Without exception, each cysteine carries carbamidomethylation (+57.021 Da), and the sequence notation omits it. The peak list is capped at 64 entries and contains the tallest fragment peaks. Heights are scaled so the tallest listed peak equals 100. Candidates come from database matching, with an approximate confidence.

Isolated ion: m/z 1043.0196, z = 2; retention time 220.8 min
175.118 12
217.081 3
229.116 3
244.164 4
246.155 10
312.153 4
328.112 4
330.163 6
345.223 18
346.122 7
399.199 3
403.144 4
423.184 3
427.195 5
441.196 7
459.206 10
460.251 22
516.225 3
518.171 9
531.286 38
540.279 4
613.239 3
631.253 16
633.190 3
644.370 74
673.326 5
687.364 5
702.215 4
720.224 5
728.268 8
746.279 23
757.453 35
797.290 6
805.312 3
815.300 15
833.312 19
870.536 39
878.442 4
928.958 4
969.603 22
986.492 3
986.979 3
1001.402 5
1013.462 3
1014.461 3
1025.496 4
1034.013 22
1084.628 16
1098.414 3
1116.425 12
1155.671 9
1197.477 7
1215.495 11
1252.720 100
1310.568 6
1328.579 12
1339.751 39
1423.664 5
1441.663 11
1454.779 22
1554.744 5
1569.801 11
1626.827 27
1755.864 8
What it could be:
#1 LN(+0.98)TEGDDSPADVLILADVAR (near certain)
Chemical formula: C88H145N23O35
Share of listed intensity explained: 91%
Bonds covered: 18 of 19
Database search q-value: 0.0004
Identified fragments:
175.118 → y1
217.081 → internal-N(+0.98)T
229.116 → b2
246.155 → y2
312.153 → b3-18
328.112 → internal-N(+0.98)TE-18
330.163 → b3
345.223 → y3
346.122 → internal-N(+0.98)TE
403.144 → internal-N(+0.98)TEG
441.196 → b4-18
459.206 → b4
460.251 → y4
516.225 → b5
531.286 → y5
613.239 → b6-18
631.253 → b6
644.370 → y6
728.268 → b7-18
746.279 → b7
757.453 → y7
805.312 → a8
815.300 → b8-18
833.312 → b8
870.536 → y8
878.442 → y17^2+
928.958 → y18^2+
969.603 → y9
1001.402 → b10
1034.013 → precursor-18^2+
1084.628 → y10
1098.414 → b11-18
1116.425 → b11
1155.671 → y11
1197.477 → b12-18
1215.495 → b12
1252.720 → y12
1310.568 → b13-18
1328.579 → b13
1339.751 → y13
1423.664 → b14-18
1441.663 → b14
1454.779 → y14
1554.744 → b15
1569.801 → y15
1626.827 → y16
1755.864 → y17

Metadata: Recorded for this sample: organism: Synechococcus; treatment: cyanophage infection. Digestion was done with trypsin. Acquisition: HCD on Q Exactive.